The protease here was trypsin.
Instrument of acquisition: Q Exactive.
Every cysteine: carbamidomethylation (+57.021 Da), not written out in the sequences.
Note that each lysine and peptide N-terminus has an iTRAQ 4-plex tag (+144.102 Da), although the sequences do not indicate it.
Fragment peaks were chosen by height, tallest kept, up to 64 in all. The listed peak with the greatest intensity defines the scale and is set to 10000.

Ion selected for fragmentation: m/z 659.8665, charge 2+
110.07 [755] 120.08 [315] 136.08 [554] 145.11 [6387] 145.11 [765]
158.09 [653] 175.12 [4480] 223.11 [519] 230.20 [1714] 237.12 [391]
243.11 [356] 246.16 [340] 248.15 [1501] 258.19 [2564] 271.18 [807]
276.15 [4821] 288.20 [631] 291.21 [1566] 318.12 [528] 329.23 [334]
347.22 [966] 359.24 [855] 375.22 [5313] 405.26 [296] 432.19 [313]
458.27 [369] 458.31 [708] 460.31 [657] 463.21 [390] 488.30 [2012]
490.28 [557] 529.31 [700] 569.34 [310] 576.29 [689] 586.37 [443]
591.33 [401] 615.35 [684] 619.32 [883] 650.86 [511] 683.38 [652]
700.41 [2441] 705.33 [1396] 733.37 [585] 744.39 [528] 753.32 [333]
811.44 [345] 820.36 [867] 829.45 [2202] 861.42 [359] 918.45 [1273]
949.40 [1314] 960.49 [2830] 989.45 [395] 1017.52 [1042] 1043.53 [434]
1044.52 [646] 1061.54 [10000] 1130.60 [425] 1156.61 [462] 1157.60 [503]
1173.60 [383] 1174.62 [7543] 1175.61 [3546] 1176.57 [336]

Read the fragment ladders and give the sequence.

Precursor (2+) at m/z 659.8665: neutral mass 1317.718 Da.

y series, read from the C-terminus, starting from water plus a proton (19.018):
y1 175.12: +156.10 = R
y2 288.20: +113.08 = L/I
y4 458.31: +170.11 = perhaps A + V, or G + L/I (order unknown)
y5 586.37: +128.06 = Q
y6 700.41: +114.04 = N
y7 829.45: +129.04 = E
y8 960.49: +131.04 = M
y9 1061.54: +101.05 = T
Subtract the last y ion from the whole peptide (MH+): 257.19 = L/I with the terminal +144.10

The b-ion series, read from the N-terminus, with a start of 1.007 (one proton):
b1 258.19: +257.18 = L/I with the terminal +144.10
b2 359.24: +101.05 = T
b3 490.28: +131.04 = M
b4 619.32: +129.04 = E
b5 733.37: +114.05 = N
b6 861.42: +128.05 = Q
b7 918.45: +57.03 = G
MH+ - H2O - last b ion: 382.27 = a gap, not read here

From b 918.45, y 288.20 and the neutral mass: 113.08 = L/I

The spectrum matches ITMENQGILR, whose calculated mass is 1317.720 Da. The masses do not tell L from I, so that choice is not read from the ladders.

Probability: 0.99
Fragment annotation:
145.11	intact tag
158.09	y1-NH3
175.12	y1
230.20	a1
243.11	internal-NQ
258.19	b1
271.18	y2-NH3
288.20	y2
359.24	b2
458.31	y4
490.28	b3
569.34	y5-NH3
586.37	y5
591.33	a4
619.32	b4
650.86	p-H2O²⁺
683.38	y6-NH3
700.41	y6
733.37	b5
811.44	y7-H2O
829.45	y7
861.42	b6
918.45	b7
960.49	y8
1043.53	y9-H2O
1044.52	y9-NH3
1061.54	y9